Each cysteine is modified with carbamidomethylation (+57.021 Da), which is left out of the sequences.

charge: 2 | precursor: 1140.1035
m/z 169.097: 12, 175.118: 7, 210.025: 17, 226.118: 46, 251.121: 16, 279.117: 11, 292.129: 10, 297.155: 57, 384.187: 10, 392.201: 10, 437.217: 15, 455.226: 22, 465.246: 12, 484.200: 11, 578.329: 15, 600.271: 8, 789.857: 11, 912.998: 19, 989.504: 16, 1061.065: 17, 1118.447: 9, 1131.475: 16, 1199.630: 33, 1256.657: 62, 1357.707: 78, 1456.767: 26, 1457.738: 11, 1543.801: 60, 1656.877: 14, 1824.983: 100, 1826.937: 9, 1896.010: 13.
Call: SAPQAPALSVTGPITANSEQIAR
Match confidence: near certain
Mods: none
Intensity explained: 82%
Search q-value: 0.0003
Neutral mass: 2278.192 Da
Cleavage: one end was not made by the enzyme
Residues whose order the peaks leave open: S1-A2, P3-Q4, P6-A7, P13-I14, T15-A22
Identified fragments: 1824.983 -> y18 | 1357.707 -> y13 | 1256.657 -> y12 | 1543.801 -> y15 | 297.155 -> int(APQ) | 226.118 -> int(PQ) | 1199.630 -> y11 | 1456.767 -> y14 | 455.226 -> b5 | 912.998 -> y18^2 | 1061.065 -> y21^2 | 989.504 -> y9 | 437.217 -> b5-H2O | 578.329 -> int(PQAPAL) | 1656.877 -> y16 | 1896.010 -> y19 | 169.097 -> int(AP) | 465.246 -> int(PQAPA) | 384.187 -> b4 | 175.118 -> y1

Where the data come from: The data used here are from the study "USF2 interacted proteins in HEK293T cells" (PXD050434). The sample was obtained from Homo sapiens. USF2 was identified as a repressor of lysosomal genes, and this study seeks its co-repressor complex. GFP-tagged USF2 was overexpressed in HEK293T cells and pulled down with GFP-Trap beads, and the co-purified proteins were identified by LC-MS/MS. Recorded for this sample: strain: HEK293T; material: cells; genotype: overexpression of GFP-USF2; treatment: GFP-Trap pull-down (bait GFP-USF2); extract: GFP-Trap eluate. Protease for the digest: trypsin. Instrument: Orbitrap Exploris 240; fragmentation: HCD.